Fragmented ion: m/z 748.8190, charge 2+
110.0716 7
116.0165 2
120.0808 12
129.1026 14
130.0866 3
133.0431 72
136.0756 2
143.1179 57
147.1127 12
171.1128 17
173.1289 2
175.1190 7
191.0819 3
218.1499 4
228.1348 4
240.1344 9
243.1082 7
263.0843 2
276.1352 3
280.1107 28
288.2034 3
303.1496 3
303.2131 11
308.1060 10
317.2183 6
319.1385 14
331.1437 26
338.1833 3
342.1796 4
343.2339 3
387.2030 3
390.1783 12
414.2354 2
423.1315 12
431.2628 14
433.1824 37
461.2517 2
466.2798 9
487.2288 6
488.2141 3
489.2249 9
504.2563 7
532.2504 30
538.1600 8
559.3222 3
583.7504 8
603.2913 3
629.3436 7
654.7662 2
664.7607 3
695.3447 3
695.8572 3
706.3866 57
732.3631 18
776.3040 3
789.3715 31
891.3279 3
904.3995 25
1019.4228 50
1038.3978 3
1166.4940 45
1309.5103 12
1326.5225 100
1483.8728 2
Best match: GIC(cam)FDDC(cam)YYRK
Assignment confidence: confident
Could also be: nothing close
Formula: C65H93N17O20S2
Share of listed intensity explained: 64%
Protein: Trifunctional purine biosynthetic protein adenosine-3 (NEMVEDRAFT_v1g114087, A7SD96)
Observed mass: 1495.623 Da
Assigned peaks:
110.0716 7 n/a
116.0165 2 n/a
120.0808 12 immonium F
129.1026 14 y1-H2O+
130.0866 3 y1-NH3+
133.0431 72 immonium C(cam)
136.0756 2 immonium Y
143.1179 57 a2+
147.1127 12 y1+
171.1128 17 b2+
173.1289 2 n/a
175.1190 7 n/a
191.0819 3 n/a
218.1499 4 n/a
228.1348 4 n/a
240.1344 9 n/a
243.1082 7 n/a
263.0843 2 n/a
276.1352 3 n/a
280.1107 28 int. C(cam)F-CO
288.2034 3 n/a
303.1496 3 a3+
303.2131 11 y2+
308.1060 10 int. C(cam)F
317.2183 6 n/a
319.1385 14 n/a
331.1437 26 b3+
338.1833 3 n/a
342.1796 4 n/a
343.2339 3 n/a
387.2030 3 n/a
390.1783 12 n/a
414.2354 2 n/a
423.1315 12 int. C(cam)FD
431.2628 14 n/a
433.1824 37 n/a
461.2517 2 n/a
466.2798 9 y3+
487.2288 6 n/a
488.2141 3 n/a
489.2249 9 n/a
504.2563 7 n/a
532.2504 30 n/a
538.1600 8 int. C(cam)FDD
559.3222 3 n/a
583.7504 8 y8++
603.2913 3 n/a
629.3436 7 y4+
654.7662 2 y9-H2O++
664.7607 3 n/a
695.3447 3 n/a
695.8572 3 n/a
706.3866 57 n/a
732.3631 18 n/a
776.3040 3 n/a
789.3715 31 y5+
891.3279 3 n/a
904.3995 25 y6+
1019.4228 50 y7+
1038.3978 3 n/a
1166.4940 45 y8+
1309.5103 12 n/a
1326.5225 100 y9+
1483.8728 2 n/a

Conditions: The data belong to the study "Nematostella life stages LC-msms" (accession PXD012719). Species sampled: Nematostella vectensis. Protease used: trypsin. The instrument in this experiment was Q Exactive. Fragment m/z values are singly charged equivalents where a charge could be assigned, and as recorded otherwise.